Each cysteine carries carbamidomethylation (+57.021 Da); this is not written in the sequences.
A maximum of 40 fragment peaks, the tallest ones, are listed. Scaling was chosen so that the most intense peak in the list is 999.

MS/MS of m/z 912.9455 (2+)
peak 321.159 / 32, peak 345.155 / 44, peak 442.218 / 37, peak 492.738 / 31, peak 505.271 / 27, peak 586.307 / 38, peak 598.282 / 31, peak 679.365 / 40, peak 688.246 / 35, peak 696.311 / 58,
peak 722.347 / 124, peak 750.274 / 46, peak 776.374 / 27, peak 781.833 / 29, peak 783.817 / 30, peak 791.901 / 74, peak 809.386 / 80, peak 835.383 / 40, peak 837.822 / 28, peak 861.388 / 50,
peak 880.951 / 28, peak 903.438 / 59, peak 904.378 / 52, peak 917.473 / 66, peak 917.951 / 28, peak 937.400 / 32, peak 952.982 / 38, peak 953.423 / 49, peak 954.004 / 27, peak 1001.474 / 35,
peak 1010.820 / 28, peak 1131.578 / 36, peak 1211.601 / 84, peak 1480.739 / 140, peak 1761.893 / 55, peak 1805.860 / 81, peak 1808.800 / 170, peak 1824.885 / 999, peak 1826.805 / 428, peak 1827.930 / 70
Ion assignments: 696.311 -> y5, 1001.474 -> y8 +PHA, 1211.601 -> y10 +PI, 1480.739 -> y13 +PAT, 345.155 -> b3 +GWT, 880.951 -> parent-CH4SO^2, 1824.885 -> parent
Putative peptide: GWTPATPIPHAPNYM[Oxidation]R
How sure: fairly confident, 90%
Elemental formula: C83H121N23O22S
Error: -0.7 ppm
Cleavages seen: 4 of 15
Protein: Chemotaxis protein cheW (CCNA_00803, A0A0H3C4M8)
Measured neutral mass: 1823.876 Da
Order not fixed by the main ion series: G1-T3, P4-T6, P7-I8, P9-A11, P12-R16

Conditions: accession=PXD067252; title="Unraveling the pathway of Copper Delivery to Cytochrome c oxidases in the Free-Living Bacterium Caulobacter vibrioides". The sample under study is from Caulobacter vibrioides NA1000. The study examines how Caulobacter vibrioides delivers copper to its aa3-type and cbb3-type cytochrome c oxidases, including the roles of the FixI ATPase, the PccA chaperone, CtaG and the outer membrane receptor TccA. Label-free proteomics compared whole-cell proteomes of wild type and Cu-trafficking or oxidase mutants, and of cells grown aerobically or microaerobically in PYE medium. Proteolysis: trypsin. MS instrument: timsTOF Pro.